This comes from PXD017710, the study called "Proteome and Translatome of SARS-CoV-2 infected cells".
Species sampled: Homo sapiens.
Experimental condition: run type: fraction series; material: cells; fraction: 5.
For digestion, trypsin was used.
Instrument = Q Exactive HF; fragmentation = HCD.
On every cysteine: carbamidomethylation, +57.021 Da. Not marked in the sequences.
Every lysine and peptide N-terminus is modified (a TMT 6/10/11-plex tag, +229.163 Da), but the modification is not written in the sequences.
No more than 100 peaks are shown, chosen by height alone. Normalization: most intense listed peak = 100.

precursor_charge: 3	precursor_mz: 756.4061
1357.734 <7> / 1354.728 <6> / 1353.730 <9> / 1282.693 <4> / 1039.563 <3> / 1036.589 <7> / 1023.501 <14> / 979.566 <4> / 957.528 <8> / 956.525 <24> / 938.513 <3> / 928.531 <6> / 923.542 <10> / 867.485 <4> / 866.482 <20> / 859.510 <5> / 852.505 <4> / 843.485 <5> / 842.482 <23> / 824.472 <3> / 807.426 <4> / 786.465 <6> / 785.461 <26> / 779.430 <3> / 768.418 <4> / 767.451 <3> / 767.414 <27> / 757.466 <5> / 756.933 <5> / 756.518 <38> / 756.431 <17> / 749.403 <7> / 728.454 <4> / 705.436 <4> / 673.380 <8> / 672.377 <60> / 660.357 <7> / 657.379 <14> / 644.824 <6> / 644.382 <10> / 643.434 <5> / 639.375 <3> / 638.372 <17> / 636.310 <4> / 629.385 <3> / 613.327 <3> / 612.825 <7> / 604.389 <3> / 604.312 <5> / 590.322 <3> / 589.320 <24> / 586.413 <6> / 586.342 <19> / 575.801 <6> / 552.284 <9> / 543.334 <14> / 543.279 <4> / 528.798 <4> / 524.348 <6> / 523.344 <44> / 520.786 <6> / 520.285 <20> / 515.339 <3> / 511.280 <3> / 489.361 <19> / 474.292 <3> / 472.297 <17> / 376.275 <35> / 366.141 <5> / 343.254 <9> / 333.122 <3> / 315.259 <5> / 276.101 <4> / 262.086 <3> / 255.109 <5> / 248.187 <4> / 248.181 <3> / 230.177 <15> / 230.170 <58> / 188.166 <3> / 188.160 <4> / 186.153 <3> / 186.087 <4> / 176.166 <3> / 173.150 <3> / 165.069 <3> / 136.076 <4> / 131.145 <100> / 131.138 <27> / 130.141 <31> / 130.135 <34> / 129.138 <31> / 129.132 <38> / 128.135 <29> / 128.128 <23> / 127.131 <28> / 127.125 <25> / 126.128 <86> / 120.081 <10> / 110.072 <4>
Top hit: LEAELGNM[Oxidation]QGLVEDFK
Reliability: very strong, 99%
Theoretical neutral mass: 2266.1921 Da
Intensity explained: 72%
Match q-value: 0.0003
From protein: Keratin, type II cytoskeletal 8 (KRT8, P05787)
Taxon: Homo sapiens
Neutral mass: 2266.196 Da
Assignments:
- 131.15: reporter
- 126.13: reporter
- 672.38: b4
- 230.17: tag ion
- 523.34: y2
- 129.13: reporter
- 376.28: y1
- 130.14: reporter
- 129.14: reporter
- 130.14: reporter
- 128.14: reporter
- 127.13: reporter
- 131.14: reporter
- 767.41: y4
- 785.46: b5
- 127.13: reporter
- 956.53: b7
- 842.48: b6
- 128.13: reporter
- 866.48: y5
- 638.37: y3
- 472.30: b2
- 543.33: b3
- 644.38: a4
- 120.08: imm. F
- 343.25: b1
- 673.38: b4 M+1
- 957.53: b7 M+1
- 749.40: y4-H2O
- 1036.59: y7
- 928.53: a7
- 786.47: b5 M+1
- 524.35: y2 M+1
- 315.26: a1
- 757.47: a5
- 843.49: b6 M+1
- 276.10: internal M[Oxidation]Q
- 768.42: y4 M+1
- 186.09: internal QG
- 979.57: y6
- 867.49: y5 M+1
- 333.12: internal M[Oxidation]QG
- 824.47: b6-H2O
- 938.51: b7-H2O
- 1039.56: b8-CH4SO
- 639.38: y3 M+1
- 262.09: internal NM[Oxidation]
- 515.34: a3
- 767.45: b5-H2O